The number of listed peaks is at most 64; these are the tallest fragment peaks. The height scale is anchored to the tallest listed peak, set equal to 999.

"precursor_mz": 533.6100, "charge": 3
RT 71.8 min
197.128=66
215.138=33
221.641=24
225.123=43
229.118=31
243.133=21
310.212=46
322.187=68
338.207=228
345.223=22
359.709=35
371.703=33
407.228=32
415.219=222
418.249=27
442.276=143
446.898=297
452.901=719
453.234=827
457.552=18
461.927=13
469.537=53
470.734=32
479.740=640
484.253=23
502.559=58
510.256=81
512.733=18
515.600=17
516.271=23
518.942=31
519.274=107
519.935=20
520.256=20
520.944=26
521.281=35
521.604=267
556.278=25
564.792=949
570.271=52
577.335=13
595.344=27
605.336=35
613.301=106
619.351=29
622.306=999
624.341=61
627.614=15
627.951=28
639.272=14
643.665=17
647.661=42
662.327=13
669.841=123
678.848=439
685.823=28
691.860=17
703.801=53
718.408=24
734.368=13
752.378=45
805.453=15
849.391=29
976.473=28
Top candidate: EILDGLESHYPGIR (near certain)
Modifications: none
Bonds covered: 9 of 13
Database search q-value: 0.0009
Neutral mass: 1597.808 Da
Fragment annotation: a2 at 215.138 | y4^2 at 221.641 | b2-H2O at 225.123 | internal LD at 229.118 | b2 at 243.133 | b3-H2O at 338.207 | y3 at 345.223 | y6^2 at 371.703 | y7^2 at 415.219 | y4 at 442.276 | y12^3 at 452.901 | b4-H2O at 453.234 | y8-H2O^2 at 470.734 | y8^2 at 479.740 | b5-H2O at 510.256 | y10-NH3^2 at 556.278 | y10^2 at 564.792 | b10-H2O^2 at 570.271 | y5 at 605.336 | y11-H2O^2 at 613.301 | y11^2 at 622.306 | y12-H2O^2 at 669.841 | y12^2 at 678.848 | b7-H2O at 752.378 | b9-H2O at 976.473

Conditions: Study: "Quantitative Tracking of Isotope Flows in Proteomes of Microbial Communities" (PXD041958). Sample details: organism: acid mine drainage microbial community; material: biofilm; time: time point 0; setting: laboratory bioreactor, 40 °C, aerobic. Digest: trypsin. Instrument: LTQ Orbitrap Velos (fragmentation by CID).